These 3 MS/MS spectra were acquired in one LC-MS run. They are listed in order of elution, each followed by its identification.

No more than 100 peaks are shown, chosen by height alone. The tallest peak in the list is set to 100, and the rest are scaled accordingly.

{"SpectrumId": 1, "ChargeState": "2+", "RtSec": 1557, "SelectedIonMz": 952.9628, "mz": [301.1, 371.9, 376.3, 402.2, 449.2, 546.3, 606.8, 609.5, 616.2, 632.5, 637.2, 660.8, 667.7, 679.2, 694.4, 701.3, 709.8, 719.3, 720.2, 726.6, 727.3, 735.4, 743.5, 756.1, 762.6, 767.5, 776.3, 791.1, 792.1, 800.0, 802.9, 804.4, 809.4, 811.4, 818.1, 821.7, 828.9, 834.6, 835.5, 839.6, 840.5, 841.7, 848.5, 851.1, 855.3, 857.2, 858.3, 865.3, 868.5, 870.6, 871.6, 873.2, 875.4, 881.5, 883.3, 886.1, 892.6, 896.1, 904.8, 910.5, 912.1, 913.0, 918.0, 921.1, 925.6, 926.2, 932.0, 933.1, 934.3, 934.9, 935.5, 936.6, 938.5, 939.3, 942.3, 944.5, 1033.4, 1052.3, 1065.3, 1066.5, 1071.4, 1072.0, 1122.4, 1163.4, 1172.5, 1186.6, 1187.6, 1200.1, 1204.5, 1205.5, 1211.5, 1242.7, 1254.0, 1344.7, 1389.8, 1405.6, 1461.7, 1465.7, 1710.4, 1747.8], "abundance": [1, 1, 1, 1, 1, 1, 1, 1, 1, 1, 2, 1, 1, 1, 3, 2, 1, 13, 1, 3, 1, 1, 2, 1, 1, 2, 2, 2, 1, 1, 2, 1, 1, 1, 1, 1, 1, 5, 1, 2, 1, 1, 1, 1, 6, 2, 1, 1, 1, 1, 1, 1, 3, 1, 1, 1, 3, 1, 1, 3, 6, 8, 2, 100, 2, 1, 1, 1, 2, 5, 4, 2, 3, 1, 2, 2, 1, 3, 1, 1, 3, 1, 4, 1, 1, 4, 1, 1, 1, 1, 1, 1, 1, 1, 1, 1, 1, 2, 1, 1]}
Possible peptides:
* (+229.16)-AAQHGM(+15.99)DDDGTGQK(+229.16): 90%
Precursor mass error: +0.6 ppm; Protein's organism: Homo sapiens; Neutral mass: 1903.911 Da; Termini: one end was not made by the enzyme
Peaks accounted for: y5 at 719.3 | y6 at 834.6 | y13²⁺ at 802.9 | b5 at 694.4 | b8 at 1071.4 | b9 at 1186.6 | b7-H2O at 938.5 | y5 isotope at 720.2 | y6 isotope at 835.5 | b7-H2O isotope at 939.3 | b9 isotope at 1187.6

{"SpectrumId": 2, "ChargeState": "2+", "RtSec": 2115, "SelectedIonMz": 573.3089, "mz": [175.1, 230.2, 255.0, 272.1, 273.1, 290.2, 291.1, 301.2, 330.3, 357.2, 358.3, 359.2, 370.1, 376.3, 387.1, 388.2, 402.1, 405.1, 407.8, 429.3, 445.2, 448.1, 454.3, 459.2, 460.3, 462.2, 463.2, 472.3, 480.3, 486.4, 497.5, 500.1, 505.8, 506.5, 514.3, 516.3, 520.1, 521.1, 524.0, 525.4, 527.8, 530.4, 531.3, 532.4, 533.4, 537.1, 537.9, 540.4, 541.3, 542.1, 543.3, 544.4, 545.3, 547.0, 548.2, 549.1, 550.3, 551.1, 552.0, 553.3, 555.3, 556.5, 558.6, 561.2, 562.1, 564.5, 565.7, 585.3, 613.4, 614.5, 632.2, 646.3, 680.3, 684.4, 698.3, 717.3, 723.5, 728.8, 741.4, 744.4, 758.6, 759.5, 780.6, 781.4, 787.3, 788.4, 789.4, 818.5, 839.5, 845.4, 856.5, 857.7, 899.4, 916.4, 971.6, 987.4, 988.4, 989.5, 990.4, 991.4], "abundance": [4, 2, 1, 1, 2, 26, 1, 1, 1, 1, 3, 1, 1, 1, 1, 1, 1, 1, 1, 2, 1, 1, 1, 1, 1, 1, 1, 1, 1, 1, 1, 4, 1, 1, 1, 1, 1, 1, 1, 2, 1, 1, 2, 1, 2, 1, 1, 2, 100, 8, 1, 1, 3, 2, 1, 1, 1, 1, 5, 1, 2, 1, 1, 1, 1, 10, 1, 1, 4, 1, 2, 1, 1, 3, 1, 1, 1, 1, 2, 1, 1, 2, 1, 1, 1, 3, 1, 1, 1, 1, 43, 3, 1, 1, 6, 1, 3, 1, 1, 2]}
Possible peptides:
* (+229.16)-QAALAGN(+0.98)DR: 99%
Precursor mass error: -0.6 ppm; Protein's organism: Homo sapiens; Neutral mass: 1144.603 Da
Peaks accounted for: y1 at 175.1 | y2 at 290.2 | y8 at 788.4 | b1 at 358.3 | b4 at 613.4 | b5 at 684.4 | b6 at 741.4 | b7 at 856.5 | b8 at 971.6 | y2-NH3 at 273.1 | prec-H2O²⁺ at 564.5 | b1 isotope at 359.2 | b4 isotope at 614.5 | y8 isotope at 789.4 | b7 isotope at 857.7

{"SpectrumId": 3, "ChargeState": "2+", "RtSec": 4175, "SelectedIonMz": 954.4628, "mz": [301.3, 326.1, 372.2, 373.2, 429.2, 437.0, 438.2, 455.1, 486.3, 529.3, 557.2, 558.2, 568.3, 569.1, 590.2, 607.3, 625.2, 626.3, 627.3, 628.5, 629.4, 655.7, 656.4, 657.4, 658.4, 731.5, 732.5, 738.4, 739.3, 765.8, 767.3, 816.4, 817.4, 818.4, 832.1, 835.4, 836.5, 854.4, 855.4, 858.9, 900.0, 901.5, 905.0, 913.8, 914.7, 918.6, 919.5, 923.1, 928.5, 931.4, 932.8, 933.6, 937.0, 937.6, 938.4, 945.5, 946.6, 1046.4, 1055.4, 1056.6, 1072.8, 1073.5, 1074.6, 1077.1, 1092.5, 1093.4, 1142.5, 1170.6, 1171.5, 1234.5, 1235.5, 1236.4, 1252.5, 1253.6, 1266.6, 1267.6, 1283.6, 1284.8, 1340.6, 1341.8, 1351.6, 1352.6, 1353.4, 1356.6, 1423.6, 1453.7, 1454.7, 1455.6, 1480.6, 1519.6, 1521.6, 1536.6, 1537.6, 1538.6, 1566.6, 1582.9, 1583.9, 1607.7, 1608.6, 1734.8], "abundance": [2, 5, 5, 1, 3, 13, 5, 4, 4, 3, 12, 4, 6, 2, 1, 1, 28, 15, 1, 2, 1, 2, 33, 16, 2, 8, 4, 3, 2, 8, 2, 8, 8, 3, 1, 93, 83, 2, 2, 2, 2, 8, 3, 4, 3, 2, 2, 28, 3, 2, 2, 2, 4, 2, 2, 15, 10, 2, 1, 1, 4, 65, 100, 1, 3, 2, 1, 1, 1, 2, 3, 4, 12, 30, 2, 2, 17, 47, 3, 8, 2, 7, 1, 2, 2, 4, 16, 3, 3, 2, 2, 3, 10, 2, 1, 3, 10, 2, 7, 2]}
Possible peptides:
* (+229.16)-AAGGAVC(+57.02)EQPLGLEC(+47.98)R: 90%
Precursor mass error: +1.6 ppm; Protein's organism: Homo sapiens; Neutral mass: 1906.911 Da
Peaks accounted for: y2 at 326.1 | y3 at 455.1 | y4 at 568.3 | y5 at 625.2 | y6 at 738.4 | y7 at 835.4 | y9 at 1092.5 | y10 at 1252.5 | y11 at 1351.6 | y14 at 1536.6 | y15 at 1607.7 | b1 at 301.3 | b2 at 372.2 | b3 at 429.2 | b4 at 486.3 | b5 at 557.2 | b6 at 656.4 | b7 at 816.4 | b9 at 1073.5 | b10 at 1170.6 | b11 at 1283.6 | b12 at 1340.6 | b13 at 1453.7 | b14 at 1582.9 | y3-H2O at 437.0 | y7-H2O at 817.4 | y10-NH3 at 1235.5 | y14-NH3 at 1519.6 | b8-NH3 at 928.5 | a5 at 529.3 | b2 isotope at 373.2 | b5 isotope at 558.2 | y4 isotope at 569.1 | y5 isotope at 626.3 | b6 isotope at 657.4 | y9 isotope at 1093.4 | b10 isotope at 1171.5

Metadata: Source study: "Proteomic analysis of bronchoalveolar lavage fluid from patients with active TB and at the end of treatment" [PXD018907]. Species sampled: Homo sapiens. The digest was prepared with trypsin. Note that the data were acquired on Orbitrap Fusion Lumos with CID fragmentation. Fragment m/z values are accurate only to about 0.5.